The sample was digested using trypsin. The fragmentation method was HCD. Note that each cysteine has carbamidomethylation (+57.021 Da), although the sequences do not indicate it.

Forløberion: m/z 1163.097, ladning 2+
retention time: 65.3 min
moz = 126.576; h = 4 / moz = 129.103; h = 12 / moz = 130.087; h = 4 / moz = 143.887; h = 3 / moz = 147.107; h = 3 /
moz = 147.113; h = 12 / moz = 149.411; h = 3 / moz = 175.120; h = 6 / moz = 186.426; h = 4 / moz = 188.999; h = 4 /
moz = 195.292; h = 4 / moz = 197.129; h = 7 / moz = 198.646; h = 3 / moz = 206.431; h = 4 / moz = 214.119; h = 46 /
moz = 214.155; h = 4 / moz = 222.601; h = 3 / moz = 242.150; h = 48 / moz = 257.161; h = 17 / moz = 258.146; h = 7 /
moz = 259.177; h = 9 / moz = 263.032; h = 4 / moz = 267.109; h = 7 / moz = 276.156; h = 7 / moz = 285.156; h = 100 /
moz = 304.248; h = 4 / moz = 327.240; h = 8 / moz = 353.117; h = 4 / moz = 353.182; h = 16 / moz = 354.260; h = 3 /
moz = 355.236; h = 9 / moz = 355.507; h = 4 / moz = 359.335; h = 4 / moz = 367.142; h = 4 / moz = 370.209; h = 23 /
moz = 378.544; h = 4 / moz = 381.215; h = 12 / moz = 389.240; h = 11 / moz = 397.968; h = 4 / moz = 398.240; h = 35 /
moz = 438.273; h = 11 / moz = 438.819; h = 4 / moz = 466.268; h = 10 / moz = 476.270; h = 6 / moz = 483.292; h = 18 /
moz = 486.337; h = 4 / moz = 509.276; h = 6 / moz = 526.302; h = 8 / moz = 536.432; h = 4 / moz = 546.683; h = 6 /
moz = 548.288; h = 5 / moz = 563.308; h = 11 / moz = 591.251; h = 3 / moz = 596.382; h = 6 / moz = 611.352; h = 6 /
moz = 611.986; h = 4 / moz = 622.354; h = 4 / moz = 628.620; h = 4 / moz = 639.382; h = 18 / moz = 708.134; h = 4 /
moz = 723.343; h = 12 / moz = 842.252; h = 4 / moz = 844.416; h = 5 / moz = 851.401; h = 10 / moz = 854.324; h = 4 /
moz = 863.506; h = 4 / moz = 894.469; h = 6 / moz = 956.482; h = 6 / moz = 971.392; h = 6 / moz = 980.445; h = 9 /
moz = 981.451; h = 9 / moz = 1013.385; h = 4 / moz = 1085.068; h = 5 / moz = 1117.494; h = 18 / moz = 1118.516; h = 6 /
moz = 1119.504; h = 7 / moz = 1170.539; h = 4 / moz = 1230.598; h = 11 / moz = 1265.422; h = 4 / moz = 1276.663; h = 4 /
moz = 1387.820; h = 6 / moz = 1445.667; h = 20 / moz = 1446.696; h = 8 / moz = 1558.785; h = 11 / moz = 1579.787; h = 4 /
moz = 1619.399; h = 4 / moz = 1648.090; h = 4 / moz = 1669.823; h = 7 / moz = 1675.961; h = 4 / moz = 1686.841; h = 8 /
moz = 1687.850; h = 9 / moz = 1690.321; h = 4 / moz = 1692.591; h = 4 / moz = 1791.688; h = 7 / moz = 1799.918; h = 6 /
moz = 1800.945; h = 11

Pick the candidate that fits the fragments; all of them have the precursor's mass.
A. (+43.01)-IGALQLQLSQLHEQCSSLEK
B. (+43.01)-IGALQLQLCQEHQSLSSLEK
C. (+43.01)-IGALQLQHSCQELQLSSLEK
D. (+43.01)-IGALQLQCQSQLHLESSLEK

Best fit: A

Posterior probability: 0.99
Fragment assignments:
147.113	y1 +K
276.156	y2 +E
389.240	y3 +L
476.270	y4 +S
563.308	y5 +S
723.343	y6 +C
851.401	y7 +Q
980.445	y8 +E
1117.494	y9 +H
1230.598	y10 +L
1445.667	y12 +SQ
1686.841	y14 +QL
1799.918	y15 +L
1085.068	y19(2+)
214.119	b2 +(+43.01)-IG
285.156	b3 +A
398.240	b4 +L
526.302	b5 +Q
639.382	b6 +L
130.087	y1-NH3
258.146	y2-H2O
509.276	b5-NH3
622.354	b6-NH3
863.506	b8-NH3
129.103	a1
257.161	a3
214.155	internal-LQ-CO
242.150	internal-LQ
267.109	internal-HE
355.236	internal-LQL
370.209	internal-QLQ
483.292	internal-LQLQ
981.451	y8 iso1
1687.850	y14 iso1